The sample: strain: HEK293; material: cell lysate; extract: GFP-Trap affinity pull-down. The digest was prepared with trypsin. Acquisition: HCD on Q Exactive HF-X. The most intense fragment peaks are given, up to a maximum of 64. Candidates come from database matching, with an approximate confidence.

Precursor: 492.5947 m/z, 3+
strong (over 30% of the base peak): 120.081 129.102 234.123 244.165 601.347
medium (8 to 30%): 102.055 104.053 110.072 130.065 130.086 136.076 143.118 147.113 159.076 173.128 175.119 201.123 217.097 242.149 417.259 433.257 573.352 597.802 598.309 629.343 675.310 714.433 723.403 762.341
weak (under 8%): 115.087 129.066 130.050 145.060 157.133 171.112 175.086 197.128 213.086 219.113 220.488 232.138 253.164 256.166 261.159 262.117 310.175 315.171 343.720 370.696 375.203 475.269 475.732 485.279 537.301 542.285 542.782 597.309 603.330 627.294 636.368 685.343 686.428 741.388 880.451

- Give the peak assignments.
  147.113 → y1
244.165 → y2
375.203 → y3
675.310 → y6
762.341 → y7
433.257 → b3
601.347 → b5
714.433 → b6
129.102 → y1-H2O
130.086 → y1-NH3
542.285 → b10-H2O++
542.782 → b10-NH3++
573.352 → a5
104.053 → imm(M)
136.076 → imm(Y)

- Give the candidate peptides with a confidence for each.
  YRLPALSGQDMPK, probability 99%

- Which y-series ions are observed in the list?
  y1, y2, y3, y6 and y7.

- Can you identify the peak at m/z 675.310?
  m/z 675.310 = y6; the last 6 residues (GQDMPK), charge 1+.